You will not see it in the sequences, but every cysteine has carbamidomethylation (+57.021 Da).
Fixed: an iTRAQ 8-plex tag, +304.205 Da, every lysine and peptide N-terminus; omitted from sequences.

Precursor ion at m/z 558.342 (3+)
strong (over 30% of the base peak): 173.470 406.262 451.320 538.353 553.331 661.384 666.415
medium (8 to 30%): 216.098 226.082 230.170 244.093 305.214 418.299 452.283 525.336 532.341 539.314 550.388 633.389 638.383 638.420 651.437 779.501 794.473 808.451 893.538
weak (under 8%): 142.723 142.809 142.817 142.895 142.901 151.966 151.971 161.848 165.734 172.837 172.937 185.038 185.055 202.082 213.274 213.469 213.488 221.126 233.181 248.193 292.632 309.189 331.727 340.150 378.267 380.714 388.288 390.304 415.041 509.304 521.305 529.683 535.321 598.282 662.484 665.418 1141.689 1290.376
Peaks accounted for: 451.32 is y1 +K, 538.35 is y2 +S, 651.44 is y3 +L, 406.26 is b1 +T, 553.33 is b2 +F, 666.42 is b3 +L, 779.50 is b4 +I, 893.54 is b5 +N, 535.32 is b2-H2O, 378.27 is a1, 525.34 is a2, 638.42 is a3, 216.10 is int. NE-CO, 226.08 is int. NE-H2O, 244.09 is int. NE, 305.21 is whole tag
Candidates, best first: {"TFLINELSK": "99%"}
Modifications: only the fixed ones
Theoretical neutral mass: 1672.0021 Da
Intensity explained: 51%
Bond coverage: 8 of 8
Protein's organism: Saccharomyces cerevisiae
Residues whose order the peaks leave open: none

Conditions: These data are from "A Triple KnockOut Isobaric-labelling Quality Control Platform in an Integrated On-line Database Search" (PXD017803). Sample: Saccharomyces cerevisiae. Digestion of the proteins employed trypsin. The technique used to fragment the peptides was HCD.